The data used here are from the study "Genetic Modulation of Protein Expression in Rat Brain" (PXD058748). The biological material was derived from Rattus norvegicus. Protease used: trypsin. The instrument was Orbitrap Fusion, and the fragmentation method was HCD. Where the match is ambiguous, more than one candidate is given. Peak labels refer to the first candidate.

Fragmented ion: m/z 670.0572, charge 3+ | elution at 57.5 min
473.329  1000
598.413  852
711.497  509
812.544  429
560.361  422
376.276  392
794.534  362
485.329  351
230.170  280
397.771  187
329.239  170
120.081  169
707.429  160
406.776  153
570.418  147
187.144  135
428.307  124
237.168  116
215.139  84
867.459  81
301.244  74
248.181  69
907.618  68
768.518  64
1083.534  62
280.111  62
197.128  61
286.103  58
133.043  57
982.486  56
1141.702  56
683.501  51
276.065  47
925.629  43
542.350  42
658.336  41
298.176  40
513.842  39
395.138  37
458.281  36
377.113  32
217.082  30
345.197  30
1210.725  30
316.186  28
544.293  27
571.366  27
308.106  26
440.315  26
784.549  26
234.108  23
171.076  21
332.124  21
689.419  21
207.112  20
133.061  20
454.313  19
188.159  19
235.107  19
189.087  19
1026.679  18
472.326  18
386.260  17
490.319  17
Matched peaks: 376.276 -> y1; 473.329 -> y2; 237.168 -> y2^2; 560.361 -> y3; 707.429 -> y4; 867.459 -> y5; 982.486 -> y6; 1083.534 -> y7; 329.239 -> b1; 428.307 -> b2; 485.329 -> b3; 598.413 -> b4; 711.497 -> b5; 812.544 -> b6; 925.629 -> b7; 1026.679 -> b8; 1141.702 -> b9; 542.350 -> y3-H2O; 689.419 -> y4-H2O; 794.534 -> b6-H2O; 907.618 -> b7-H2O; 301.244 -> a1; 570.418 -> a4; 683.501 -> a5; 784.549 -> a6; 187.144 -> internal-IT-CO; 189.087 -> internal-TD-CO; 197.128 -> internal-IT-H2O; 207.112 -> internal-FS-CO; 215.139 -> internal-IT; 217.082 -> internal-TD; 235.107 -> internal-FS; 276.065 -> internal-DC(cam); 280.111 -> internal-C(cam)F-CO; 298.176 -> internal-TIT-H2O; 308.106 -> internal-C(cam)F; 316.186 -> internal-TIT; 377.113 -> internal-TDC(cam); 395.138 -> internal-C(cam)FS; 120.081 -> F immonium; 133.043 -> C(cam) immonium; 230.170 -> cleaved tag
Suggested sequence: (tmt)-VVGLITITDC(cam)FSPK(tmt)
How sure: very strong, 99%
Molecular formula: C86[13C]8H156N18[15N]2O25S | Calculated mass: 2007.1480 Da | Measured neutral mass: 2007.150 Da